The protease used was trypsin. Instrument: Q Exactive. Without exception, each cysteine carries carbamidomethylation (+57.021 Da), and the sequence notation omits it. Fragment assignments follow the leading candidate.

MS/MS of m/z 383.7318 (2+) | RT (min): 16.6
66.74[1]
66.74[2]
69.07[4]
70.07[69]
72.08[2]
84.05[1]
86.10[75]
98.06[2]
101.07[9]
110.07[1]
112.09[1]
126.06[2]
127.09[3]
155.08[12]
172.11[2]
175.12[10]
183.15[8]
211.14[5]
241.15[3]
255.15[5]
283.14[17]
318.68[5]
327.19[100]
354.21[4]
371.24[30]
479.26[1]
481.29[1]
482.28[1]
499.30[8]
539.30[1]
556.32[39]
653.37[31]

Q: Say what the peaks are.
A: 175.12 is y1 +R | 371.24 is y3 +PV | 499.30 is y4 +Q | 556.32 is y5 +G | 653.37 is y6 +P | 327.19 is y6++ | 211.14 is b2 +IP | 354.21 is y3-NH3 | 481.29 is y4-H2O | 482.28 is y4-NH3 | 539.30 is y5-NH3 | 318.68 is y6-NH3++ | 183.15 is a2 | 127.09 is internal PG-CO | 155.08 is internal PG | 283.14 is internal PGQ | 479.26 is internal PGQPV | 70.07 is imm P | 72.08 is imm V | 84.05 is imm Q-NH3 | 86.10 is imm L/I | 101.07 is imm Q | 112.09 is imm R-NH3

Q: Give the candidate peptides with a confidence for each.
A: IPGQPVR
Chance of being right: 99%

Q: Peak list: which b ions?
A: b2.

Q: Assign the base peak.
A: What appears at m/z 327.19 is y6++, namely the last 6 residues (PGQPVR), charge 2+.